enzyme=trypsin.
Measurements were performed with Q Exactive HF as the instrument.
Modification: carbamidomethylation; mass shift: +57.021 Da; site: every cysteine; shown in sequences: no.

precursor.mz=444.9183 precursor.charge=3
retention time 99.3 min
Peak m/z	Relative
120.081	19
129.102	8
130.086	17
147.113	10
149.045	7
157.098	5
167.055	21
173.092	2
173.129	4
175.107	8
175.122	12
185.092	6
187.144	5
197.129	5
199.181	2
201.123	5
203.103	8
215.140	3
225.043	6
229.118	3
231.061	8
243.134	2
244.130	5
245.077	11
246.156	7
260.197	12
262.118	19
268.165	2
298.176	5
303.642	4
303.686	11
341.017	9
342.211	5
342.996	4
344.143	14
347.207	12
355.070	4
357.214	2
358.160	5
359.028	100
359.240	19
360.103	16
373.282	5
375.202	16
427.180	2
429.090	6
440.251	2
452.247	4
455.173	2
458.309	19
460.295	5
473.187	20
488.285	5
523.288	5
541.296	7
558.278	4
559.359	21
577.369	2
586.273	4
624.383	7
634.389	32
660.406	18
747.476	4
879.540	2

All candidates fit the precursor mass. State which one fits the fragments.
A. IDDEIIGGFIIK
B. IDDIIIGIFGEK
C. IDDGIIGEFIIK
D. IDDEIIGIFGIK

Select A (IDDEIIGGFIIK). Matching the b and y ions to the spectrum gives 11 for A, 3 for B, 6 for C and 9 for D.

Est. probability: 99%
Annotated peaks:
* 120.081 = imm(F)
* 129.102 = y1-H2O
* 130.086 = y1-NH3
* 147.113 = y1
* 187.144 = y3++
* 201.123 = a2
* 229.118 = b2
* 260.197 = y2
* 262.118 = int(GGF)
* 344.143 = b3
* 358.160 = int(DEI)
* 360.103 = int(DDE)
* 373.282 = y3
* 375.202 = int(IGGF)
* 455.173 = b4-H2O
* 473.187 = b4
* 558.278 = a5
* 577.369 = y5
* 586.273 = b5
* 634.389 = y6
* 747.476 = y7
Likely co-fragmented peptide: TTLTAAITTVLAR, 3+, precursor 444.60. Ions: b2 203.103, y2 246.156, y3 359.240, y4 458.309, y5 559.359, y6 660.406